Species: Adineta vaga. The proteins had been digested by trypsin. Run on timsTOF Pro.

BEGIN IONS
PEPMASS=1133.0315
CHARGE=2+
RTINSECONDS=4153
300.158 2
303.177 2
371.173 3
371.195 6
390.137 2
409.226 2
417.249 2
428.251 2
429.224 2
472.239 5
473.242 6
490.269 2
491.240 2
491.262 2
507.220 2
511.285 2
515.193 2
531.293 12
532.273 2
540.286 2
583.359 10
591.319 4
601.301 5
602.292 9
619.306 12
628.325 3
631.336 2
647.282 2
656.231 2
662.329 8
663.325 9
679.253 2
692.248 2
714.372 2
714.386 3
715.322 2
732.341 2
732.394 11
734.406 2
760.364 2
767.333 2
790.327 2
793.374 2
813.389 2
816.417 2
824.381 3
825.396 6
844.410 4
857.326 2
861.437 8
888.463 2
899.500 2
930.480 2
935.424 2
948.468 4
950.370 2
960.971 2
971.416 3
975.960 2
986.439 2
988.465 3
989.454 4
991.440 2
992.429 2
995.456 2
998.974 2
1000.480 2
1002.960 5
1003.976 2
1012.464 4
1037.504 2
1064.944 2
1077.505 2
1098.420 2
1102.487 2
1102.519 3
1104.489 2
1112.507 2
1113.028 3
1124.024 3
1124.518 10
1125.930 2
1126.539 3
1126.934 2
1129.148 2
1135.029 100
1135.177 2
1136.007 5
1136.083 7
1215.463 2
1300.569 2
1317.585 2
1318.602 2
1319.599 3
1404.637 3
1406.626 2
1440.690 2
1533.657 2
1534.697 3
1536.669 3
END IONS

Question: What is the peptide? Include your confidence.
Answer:
1) LEQTFIESSQNYYMNEIR	near certain

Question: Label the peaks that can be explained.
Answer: y3+ at 417.249; y4+ at 531.293; y5+ at 662.329; y6+ at 825.396; y7+ at 988.465; y8+ at 1102.487; y10+ at 1317.585; y11+ at 1404.637; y12+ at 1533.657; y12++ at 767.333; b3+ at 371.195; b4+ at 472.239; b5+ at 619.306; b6+ at 732.394; b7+ at 861.437; b8+ at 948.468; b12+ at 1440.690; y7-NH3+ at 971.416; y10-NH3+ at 1300.569; y16-H2O++ at 1002.960; b5-H2O+ at 601.301; b5-NH3+ at 602.292; b6-H2O+ at 714.386; b7-NH3+ at 844.410; a5+ at 591.319; precursor-H2O++ at 1124.024; precursor-NH3++ at 1124.518; int(QTFI) at 490.269

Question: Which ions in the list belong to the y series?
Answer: y3, y4, y5, y6, y7, y8, y10, y11 and y12.

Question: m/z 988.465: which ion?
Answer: m/z 988.465 is assigned as y7+, that is, the last 7 residues (YYMNEIR), charge 1+.

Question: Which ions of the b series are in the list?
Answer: b3, b4, b5, b6, b7, b8 and b12.

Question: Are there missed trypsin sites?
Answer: Zero missed sites.